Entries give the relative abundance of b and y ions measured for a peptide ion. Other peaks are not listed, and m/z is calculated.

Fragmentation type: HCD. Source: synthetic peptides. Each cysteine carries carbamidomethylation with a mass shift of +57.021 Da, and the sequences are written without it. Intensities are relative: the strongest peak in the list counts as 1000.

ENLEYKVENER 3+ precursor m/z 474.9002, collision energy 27
175.12 = 78 "y1"
244.09 = 98 "b2"
274.13 = 6 "y4++"
304.16 = 33 "y2"
323.66 = 20 "y5++"
357.18 = 22 "b3"
387.71 = 378 "y6++"
418.20 = 220 "y3"
469.24 = 1000 "y7++"
486.22 = 6 "b4"
533.76 = 477 "y8++"
547.25 = 448 "y4"
560.27 = 7 "b9++"
590.30 = 494 "y9++"
646.32 = 554 "y5"
647.33 = 247 "y10++"
774.41 = 77 "y6"
937.47 = 46 "y7"
1066.52 = 15 "y8"

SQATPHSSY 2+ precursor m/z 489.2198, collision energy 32
182.08 = 251 "y1"
216.10 = 1000 "b2"
269.11 = 60 "y2"
287.14 = 139 "b3"
493.20 = 325 "y4"
590.26 = 936 "y5"
691.30 = 169 "y6"
762.34 = 347 "y7"

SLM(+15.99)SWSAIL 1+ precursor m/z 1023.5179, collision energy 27
348.16 = 849 "b3"
435.19 = 833 "b4"
621.27 = 494 "b5"
708.30 = 423 "b6"
779.34 = 1000 "b7"
892.42 = 747 "b8"

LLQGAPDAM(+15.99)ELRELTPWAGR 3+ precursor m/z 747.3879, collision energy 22
227.18 = 226 "b2"
232.14 = 11 "y2"
293.66 = 18 "y5++"
303.18 = 7 "y3"
344.18 = 9 "y6++"
355.23 = 248 "b3"
412.26 = 40 "b4"
483.29 = 218 "b5"
543.30 = 9 "y9++"
586.31 = 61 "y5"
599.84 = 12 "y10++"
687.36 = 27 "y6"
720.86 = 11 "b13++"
737.88 = 10 "y12++"
766.41 = 9 "b8"
773.40 = 33 "y13++"
777.40 = 12 "b14++"
827.93 = 10 "b15++"
830.91 = 16 "y14++"
879.44 = 1000 "y15++"
914.95 = 115 "y16++"
943.46 = 698 "y17++"
1007.49 = 385 "y18++"
1064.04 = 11 "y19++"

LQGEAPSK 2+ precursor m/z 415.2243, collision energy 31
147.11 = 125 "y1"
234.14 = 90 "y2"
242.15 = 128 "b2"
331.20 = 1000 "y3"
402.23 = 472 "y4"
588.30 = 979 "y6"
716.36 = 103 "y7"

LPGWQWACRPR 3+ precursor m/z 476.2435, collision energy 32
175.12 = 32 "y1"
211.14 = 17 "b2"
268.17 = 5 "b3"
272.17 = 43 "y2"
330.17 = 12 "y5++"
423.21 = 64 "y6++"
428.27 = 4 "y3"
487.24 = 131 "y7++"
580.28 = 238 "y8++"
608.79 = 1000 "y9++"
657.32 = 497 "y10++"
659.34 = 13 "y5"
845.42 = 19 "y6"

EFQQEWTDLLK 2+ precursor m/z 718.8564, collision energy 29
147.11 = 352 "y1"
260.20 = 265 "y2"
277.12 = 125 "b2"
373.28 = 246 "y3"
388.22 = 17 "y6++"
405.18 = 117 "b3"
488.31 = 330 "y4"
533.24 = 59 "b4"
580.80 = 53 "y9++"
589.36 = 762 "y5"
654.34 = 27 "y10++"
662.28 = 61 "b5"
775.43 = 1000 "y6"
848.36 = 16 "b6"
904.48 = 865 "y7"
1032.54 = 677 "y8"
1160.59 = 241 "y9"

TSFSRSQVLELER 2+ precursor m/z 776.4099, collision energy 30
175.12 = 1000 "y1"
417.25 = 494 "y3"
546.29 = 152 "y4"
568.29 = 109 "b10++"
659.37 = 199 "y5"
893.45 = 112 "b8"
973.53 = 506 "y8"
1006.53 = 159 "b9"
1135.57 = 423 "b10"
1377.70 = 634 "b12"

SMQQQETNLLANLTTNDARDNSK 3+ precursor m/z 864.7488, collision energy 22
219.08 = 163 "b2"
347.14 = 242 "b3"
475.20 = 214 "b4"
603.26 = 176 "b5"
674.83 = 84 "y12++"
690.35 = 166 "y6"
710.34 = 151 "y13++"
732.30 = 99 "b6"
766.89 = 105 "y14++"
805.38 = 54 "y7"
823.43 = 158 "y15++"
880.45 = 252 "y16++"
930.97 = 614 "y17++"
995.50 = 782 "y18++"
1059.52 = 890 "y19++"
1123.55 = 1000 "y20++"
1187.58 = 297 "y21++"

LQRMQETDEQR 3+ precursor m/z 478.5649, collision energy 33
175.12 = 123 "y1"
199.63 = 54 "b3++"
242.15 = 62 "b2"
265.15 = 18 "b4++"
274.13 = 6 "y4++"
303.18 = 359 "y2"
324.65 = 19 "y5++"
329.18 = 43 "b5++"
393.70 = 31 "b6++"
398.25 = 107 "b3"
432.22 = 356 "y3"
501.74 = 2 "b8++"
529.29 = 77 "b4"
547.25 = 388 "y4"
596.77 = 475 "y9++"
630.29 = 33 "b10++"
648.29 = 408 "y5"
657.35 = 137 "b5"
660.80 = 1000 "y10++"
777.34 = 172 "y6"
786.39 = 93 "b6"
905.40 = 23 "y7"
1036.44 = 25 "y8"

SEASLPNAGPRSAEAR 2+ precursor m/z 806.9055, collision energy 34
175.12 = 352 "y1"
217.08 = 301 "b2"
246.16 = 1000 "y2"
288.12 = 253 "b3"
375.15 = 252 "b4"
422.23 = 32 "y8++"
446.24 = 25 "y4"
457.74 = 55 "y9++"
488.24 = 33 "b5"
533.27 = 93 "y5"
563.29 = 319 "y11++"
619.83 = 89 "y12++"
663.35 = 51 "y13++"
698.87 = 671 "y14++"
763.39 = 39 "y15++"
786.42 = 43 "y7"
843.44 = 23 "y8"
1028.52 = 24 "y10"
1080.54 = 30 "b11"
1125.58 = 193 "y11"
1238.61 = 34 "b13"
1367.66 = 557 "b14"
1438.69 = 121 "b15"

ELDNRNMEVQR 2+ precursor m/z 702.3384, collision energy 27
175.12 = 115 "y1"
303.18 = 25 "y2"
402.25 = 140 "y3"
523.76 = 1000 "y8++"
531.29 = 16 "y4"
581.28 = 58 "y9++"
628.30 = 24 "b5"
637.82 = 269 "y10++"
776.37 = 58 "y6"
1002.43 = 133 "b8"
1101.50 = 63 "b9"
1229.56 = 91 "b10"

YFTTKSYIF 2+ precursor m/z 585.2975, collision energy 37
166.09 = 1000 "y1"
279.17 = 101 "y2"
311.14 = 154 "b2"
657.36 = 76 "y5"
728.36 = 127 "b6"
758.41 = 69 "y6"
859.46 = 82 "y7"
891.42 = 79 "b7"

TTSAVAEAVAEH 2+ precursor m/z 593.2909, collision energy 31
156.08 = 651 "y1"
203.10 = 515 "b2"
285.12 = 194 "y2"
290.13 = 77 "b3"
356.16 = 454 "y3"
361.17 = 240 "b4"
363.67 = 7 "y7++"
413.21 = 50 "y8++"
455.22 = 198 "y4"
460.24 = 88 "b5"
492.24 = 8 "y10++"
526.26 = 296 "y5"
531.28 = 19 "b6"
542.77 = 6 "y11++"
655.30 = 331 "y6"
660.32 = 13 "b7"
726.34 = 1000 "y7"
731.36 = 12 "b8"
825.41 = 393 "y8"
896.45 = 171 "y9"
983.48 = 497 "y10"
1084.53 = 12 "y11"